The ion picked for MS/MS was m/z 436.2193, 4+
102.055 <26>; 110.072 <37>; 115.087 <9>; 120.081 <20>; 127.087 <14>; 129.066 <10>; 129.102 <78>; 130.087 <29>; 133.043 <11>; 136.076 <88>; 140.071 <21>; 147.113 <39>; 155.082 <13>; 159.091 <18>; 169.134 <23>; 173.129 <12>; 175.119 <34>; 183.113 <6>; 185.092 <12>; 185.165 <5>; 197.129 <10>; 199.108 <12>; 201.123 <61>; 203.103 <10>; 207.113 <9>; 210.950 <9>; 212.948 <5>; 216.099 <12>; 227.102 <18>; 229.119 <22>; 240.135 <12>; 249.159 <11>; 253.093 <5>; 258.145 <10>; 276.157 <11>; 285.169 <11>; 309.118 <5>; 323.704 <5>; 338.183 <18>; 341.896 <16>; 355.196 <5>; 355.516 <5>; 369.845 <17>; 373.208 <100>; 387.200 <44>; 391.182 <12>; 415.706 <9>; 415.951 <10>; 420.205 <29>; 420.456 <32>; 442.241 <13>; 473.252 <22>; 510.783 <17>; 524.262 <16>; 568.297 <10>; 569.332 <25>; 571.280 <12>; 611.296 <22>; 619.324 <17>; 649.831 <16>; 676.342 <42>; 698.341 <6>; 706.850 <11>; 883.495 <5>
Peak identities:
* 102.055 = E immonium
* 110.072 = H immonium
* 129.102 = y1-H2O
* 130.087 = y1-NH3
* 136.076 = Y immonium
* 147.113 = y1
* 159.091 = W immonium
* 169.134 = PV-CO internal
* 197.129 = PV internal
* 199.108 = PE-CO internal
* 201.123 = a2
* 216.099 = TN internal
* 227.102 = PE internal
* 229.119 = b2
* 253.093 = DH internal
* 258.145 = y2-H2O
* 276.157 = y2
* 285.169 = y5²⁺
* 355.196 = y3-H2O
* 373.208 = y3
* 510.783 = y8²⁺
* 568.297 = y9²⁺
* 569.332 = y5
* 649.831 = y10²⁺
* 698.341 = y11-NH3²⁺
* 706.850 = y11²⁺
* 883.495 = y7
Candidate: VETNYDHWKPVPEK
P(correct): 99%
Other possibilities: n/a
Matched intensity: 55%; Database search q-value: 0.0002; Protein: N-acylethanolamine-hydrolyzing acid amidase (NAAA, A0ABI7X3X2); Taxon: Felis catus; Stretches of unproven order: V1-E2, W8-K9, P10-V11

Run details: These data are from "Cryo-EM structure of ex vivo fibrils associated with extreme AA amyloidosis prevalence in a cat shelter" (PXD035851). The sample comes from Felis catus. AA amyloid fibrils were extracted post-mortem from the kidney of a domestic short hair cat that died of renal failure in a shelter with high AA amyloidosis prevalence. The fibril extract was analysed by cryo-EM for structure and by LC-MS/MS to identify the fibril protein (serum amyloid A). There is a single proteomics run and no comparison groups. Sample conditions: strain: domestic short hair; material: kidney; health: AA amyloidosis with renal failure; setting: animal shelter. The proteins had been digested by trypsin. Mass spectrometer Q Exactive, fragmentation HCD.